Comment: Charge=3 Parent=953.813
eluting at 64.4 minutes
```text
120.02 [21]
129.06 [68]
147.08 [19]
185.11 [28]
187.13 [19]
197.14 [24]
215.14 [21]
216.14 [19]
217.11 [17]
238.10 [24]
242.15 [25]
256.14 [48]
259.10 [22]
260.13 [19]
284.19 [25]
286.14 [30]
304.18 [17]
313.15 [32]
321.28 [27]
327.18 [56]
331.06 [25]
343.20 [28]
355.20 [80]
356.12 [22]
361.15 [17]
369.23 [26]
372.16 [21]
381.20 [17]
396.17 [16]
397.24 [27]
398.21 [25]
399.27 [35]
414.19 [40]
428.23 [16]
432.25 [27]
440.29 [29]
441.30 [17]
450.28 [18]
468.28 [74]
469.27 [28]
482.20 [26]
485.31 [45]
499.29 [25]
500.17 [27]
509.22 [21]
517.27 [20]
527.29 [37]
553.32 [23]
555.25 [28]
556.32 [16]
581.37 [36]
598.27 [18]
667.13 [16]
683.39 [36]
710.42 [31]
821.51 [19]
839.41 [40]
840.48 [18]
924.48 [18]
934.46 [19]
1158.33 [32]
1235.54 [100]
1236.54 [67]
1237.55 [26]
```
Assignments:
- y1, 147.08
- y3, 321.28
- y4, 468.28
- y5, 555.25
- y6, 683.39
- y8^2, 428.23
- y12, 1235.54
- y17^2, 924.48
- y22^2, 1158.33
- b2, 129.06
- b4, 331.06
- b5, 432.25
- y3-NH3, 304.18
- y9-H2O, 934.46
- b4-H2O, 313.15
- b5-H2O, 414.19
- b6-H2O, 527.29
- a6, 517.27
- y4-H2O or b10^2, 450.28
- Imm-F, 120.02
- y4+i, 469.27
- y12+i, 1236.54
Top hit: AGSDTLPSAVLLEELKPGEPGDQSFSSK
Reliability: almost certain
Formula: C124H199N31O46
Calculated monoisotopic mass: 2858.4185 Da
Explained intensity: 41%
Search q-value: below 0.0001
Source protein: Neugrin (Ngrn, Q99KS2)
Residues: 247-274
Organism: Mus musculus
Neutral mass: 2858.417 Da

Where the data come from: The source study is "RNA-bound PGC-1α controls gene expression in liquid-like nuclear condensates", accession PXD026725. Taxonomy: Mus musculus. Digestion protease: trypsin. Fragment masses are of low resolution, good to about 0.5 m/z.